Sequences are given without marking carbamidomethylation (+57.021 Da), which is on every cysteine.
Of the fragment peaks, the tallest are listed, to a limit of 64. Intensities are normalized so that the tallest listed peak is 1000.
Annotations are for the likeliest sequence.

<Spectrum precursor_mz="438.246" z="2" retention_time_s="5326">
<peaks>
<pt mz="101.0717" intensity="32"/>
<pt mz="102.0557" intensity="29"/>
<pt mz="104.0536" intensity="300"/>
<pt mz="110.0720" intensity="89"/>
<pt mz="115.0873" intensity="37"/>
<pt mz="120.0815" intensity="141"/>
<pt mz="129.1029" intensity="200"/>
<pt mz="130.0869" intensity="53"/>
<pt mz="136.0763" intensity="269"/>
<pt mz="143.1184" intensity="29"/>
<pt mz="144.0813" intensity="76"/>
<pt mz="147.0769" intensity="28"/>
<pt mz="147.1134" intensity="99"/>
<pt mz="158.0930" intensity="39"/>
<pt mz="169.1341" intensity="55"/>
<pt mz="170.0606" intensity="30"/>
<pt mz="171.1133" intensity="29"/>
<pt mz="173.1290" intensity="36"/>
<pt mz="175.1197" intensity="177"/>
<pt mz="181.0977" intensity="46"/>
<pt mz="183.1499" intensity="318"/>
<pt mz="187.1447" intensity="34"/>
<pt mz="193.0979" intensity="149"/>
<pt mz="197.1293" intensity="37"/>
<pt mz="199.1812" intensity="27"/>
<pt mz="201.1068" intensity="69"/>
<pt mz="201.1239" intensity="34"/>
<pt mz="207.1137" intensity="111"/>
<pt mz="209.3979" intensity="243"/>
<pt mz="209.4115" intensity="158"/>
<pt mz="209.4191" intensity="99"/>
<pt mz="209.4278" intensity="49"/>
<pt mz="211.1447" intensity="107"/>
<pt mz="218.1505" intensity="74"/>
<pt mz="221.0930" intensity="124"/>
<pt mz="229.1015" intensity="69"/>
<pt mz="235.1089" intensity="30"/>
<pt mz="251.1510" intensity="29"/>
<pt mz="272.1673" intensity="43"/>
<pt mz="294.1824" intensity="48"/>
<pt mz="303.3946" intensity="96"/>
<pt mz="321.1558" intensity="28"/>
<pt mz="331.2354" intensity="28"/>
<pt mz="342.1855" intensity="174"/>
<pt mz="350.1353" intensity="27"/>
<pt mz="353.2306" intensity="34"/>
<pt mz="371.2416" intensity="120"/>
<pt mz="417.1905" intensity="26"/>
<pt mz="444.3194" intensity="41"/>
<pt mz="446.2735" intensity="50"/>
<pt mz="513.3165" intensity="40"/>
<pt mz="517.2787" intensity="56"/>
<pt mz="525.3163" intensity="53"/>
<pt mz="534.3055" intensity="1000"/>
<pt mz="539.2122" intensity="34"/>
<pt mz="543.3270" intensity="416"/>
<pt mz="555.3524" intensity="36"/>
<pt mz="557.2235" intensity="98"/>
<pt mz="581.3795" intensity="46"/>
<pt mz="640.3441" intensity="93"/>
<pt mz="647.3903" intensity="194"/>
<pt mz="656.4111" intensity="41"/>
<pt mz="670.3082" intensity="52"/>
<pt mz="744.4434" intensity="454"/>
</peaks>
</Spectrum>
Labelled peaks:
y4: 534.3055
y5 +I: 647.3903
y6 +P: 744.4434
b2 +MP: 229.1015
b3 +I: 342.1855
y2-NH3: 321.1558
y4-NH3: 517.2787
a2: 201.1068
PVR internal: 353.2306
immonium M: 104.0536
immonium Y: 136.0763
Possible sequences:
  MPIPVRY [75%]
  something else [25%]

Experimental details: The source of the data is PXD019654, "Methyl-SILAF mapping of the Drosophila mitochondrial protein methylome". Sample source (organism): Drosophila melanogaster. Proteins were subjected to digestion with trypsin. Frag. method: HCD.